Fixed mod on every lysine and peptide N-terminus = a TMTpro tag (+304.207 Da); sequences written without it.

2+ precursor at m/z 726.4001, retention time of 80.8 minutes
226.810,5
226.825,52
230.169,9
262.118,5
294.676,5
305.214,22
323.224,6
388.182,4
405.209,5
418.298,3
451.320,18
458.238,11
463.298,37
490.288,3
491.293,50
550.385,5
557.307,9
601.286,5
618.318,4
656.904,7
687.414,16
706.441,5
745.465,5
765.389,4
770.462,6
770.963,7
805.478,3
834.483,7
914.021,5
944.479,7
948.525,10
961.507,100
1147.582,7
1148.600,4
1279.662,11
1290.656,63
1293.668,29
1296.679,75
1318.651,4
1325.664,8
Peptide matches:
1) WPVFNVTER (confidence 0.99)
PTMs: only the fixed ones
Formula: C62[13C]7H103N15[15N]2O17
Mass error: -2.5 ppm
Bonds covered: 5 of 8
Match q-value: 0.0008
Source protein: Putative pyruvate, phosphate dikinase regulatory protein (Bd1093, Q6MNY2)
Position in protein: 248-256
Measured neutral mass: 1450.786 Da
Peak annotations:
961.507 → y8
491.293 → b1
463.298 → a1
305.214 → intact tag
687.414 → b3
458.238 → int(PVFN)
948.525 → b5
557.307 → int(PVFNV)
834.483 → b4
944.479 → y8-NH3
405.209 → y3
618.318 → y5
388.182 → y3-NH3
765.389 → y6

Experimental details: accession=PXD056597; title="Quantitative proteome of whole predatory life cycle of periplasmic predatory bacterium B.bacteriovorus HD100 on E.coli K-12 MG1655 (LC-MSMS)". In terms of species, the sample is from Bdellovibrio bacteriovorus HD100. Experimental condition: strain: HD100 and K-12 MG1655; material: cell pellet; genotype: wild type; medium: Ca/HEPES buffer. Proteins were digested with trypsin. The peptides were measured on Orbitrap Fusion Lumos.